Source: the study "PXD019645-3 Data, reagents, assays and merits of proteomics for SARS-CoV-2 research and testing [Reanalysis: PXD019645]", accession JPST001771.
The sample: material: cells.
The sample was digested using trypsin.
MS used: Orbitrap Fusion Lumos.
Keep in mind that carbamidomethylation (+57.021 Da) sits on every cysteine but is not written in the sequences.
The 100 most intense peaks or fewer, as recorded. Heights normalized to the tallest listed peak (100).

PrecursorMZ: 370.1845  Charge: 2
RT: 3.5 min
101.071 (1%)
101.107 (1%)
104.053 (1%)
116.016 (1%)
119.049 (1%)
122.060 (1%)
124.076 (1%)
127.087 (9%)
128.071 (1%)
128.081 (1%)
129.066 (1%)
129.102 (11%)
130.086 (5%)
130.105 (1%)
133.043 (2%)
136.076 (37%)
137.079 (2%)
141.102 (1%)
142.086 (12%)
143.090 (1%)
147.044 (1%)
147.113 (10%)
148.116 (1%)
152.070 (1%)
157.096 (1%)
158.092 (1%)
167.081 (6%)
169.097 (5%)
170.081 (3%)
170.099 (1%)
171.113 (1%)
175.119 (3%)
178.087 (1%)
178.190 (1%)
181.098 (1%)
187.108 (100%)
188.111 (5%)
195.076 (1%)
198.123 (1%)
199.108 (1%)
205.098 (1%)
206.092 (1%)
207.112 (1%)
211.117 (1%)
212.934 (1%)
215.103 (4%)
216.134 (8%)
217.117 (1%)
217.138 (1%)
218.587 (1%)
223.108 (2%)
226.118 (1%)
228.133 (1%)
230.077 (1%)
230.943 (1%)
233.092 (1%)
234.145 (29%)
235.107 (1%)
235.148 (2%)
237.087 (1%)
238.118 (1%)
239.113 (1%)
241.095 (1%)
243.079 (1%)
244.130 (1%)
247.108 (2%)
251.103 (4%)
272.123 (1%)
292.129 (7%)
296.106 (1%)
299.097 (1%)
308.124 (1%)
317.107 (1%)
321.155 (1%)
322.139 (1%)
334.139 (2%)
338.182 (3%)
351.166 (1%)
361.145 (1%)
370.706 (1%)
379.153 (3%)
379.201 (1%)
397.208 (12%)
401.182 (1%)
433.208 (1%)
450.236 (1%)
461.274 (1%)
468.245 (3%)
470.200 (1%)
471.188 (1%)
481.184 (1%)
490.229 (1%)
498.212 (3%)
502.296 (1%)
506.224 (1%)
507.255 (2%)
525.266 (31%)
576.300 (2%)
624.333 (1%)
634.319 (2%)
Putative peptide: DVGAYSK
Confidence: almost certain
Modifications: none; Molecular formula: C32H50N8O12; Calculated mass: 738.3548 Da; Mass error: -0.5 ppm; Matched intensity: 77%; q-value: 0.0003; Observed mass: 738.354 Da
Fragment annotation:
187.108 → a2+
136.076 → immonium Y
525.266 → y5+
234.145 → y2+
397.208 → y3+
129.102 → y1-H2O+
147.113 → y1+
216.134 → y2-H2O+
292.129 → internal-GAY
188.111 → a2+ M+1
130.086 → y1-NH3+
251.103 → internal-YS
215.103 → b2+
468.245 → y4+
507.255 → y5-H2O+
223.108 → internal-YS-CO
137.079 → immonium Y M+1
235.148 → y2+ M+1
272.123 → b3+
379.201 → y3-H2O+
233.092 → internal-YS-H2O
129.066 → internal-GA
101.071 → internal-GA-CO
207.112 → internal-AY-CO
217.117 → y2-NH3+
235.107 → internal-AY
101.107 → immonium K
450.236 → y4-H2O+
322.139 → internal-AYS
130.105 → y1-H2O+ M+1
244.130 → a3+
148.116 → y1+ M+1
217.138 → y2-H2O+ M+1
157.096 → internal-VG
228.133 → internal-VGA
624.333 → y6+
506.224 → b5+